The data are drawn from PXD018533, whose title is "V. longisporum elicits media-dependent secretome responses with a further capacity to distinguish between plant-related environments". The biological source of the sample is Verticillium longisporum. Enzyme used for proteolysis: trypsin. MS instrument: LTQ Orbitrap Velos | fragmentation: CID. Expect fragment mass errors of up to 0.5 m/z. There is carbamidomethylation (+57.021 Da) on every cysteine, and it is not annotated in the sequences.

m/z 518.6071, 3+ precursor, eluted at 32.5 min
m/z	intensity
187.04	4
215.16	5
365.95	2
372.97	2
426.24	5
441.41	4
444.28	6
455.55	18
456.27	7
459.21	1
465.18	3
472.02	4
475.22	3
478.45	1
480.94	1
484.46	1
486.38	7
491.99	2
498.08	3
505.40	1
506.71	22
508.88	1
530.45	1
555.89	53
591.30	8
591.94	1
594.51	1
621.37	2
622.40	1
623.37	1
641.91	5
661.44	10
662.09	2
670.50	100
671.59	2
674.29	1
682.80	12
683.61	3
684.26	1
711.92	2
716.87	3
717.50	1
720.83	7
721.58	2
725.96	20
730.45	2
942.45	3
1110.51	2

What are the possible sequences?
- LTGTAPAPDSIAHFR, very high

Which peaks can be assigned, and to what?
b2 = 215.16, b5-H2O = 426.24, b5 = 444.28, b10^2 = 456.27, y8^2 = 472.02, y10^2 = 555.89, y11^2 = 591.30, y12^2 = 641.91, y13-H2O^2 = 661.44, y13^2 = 670.50, y14-H2O^2 = 711.92, y14^2 = 720.83, y8 = 942.45

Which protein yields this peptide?
Uncharacterized protein (BN1723_009703, A0A0G4KRW3), residues 777 to 791 (other genes whose proteins hold it: 2).

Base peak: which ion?
For m/z 670.50, the assignment is y13^2: the last 13 residues (GTAPAPDSIAHFR), charge 2+.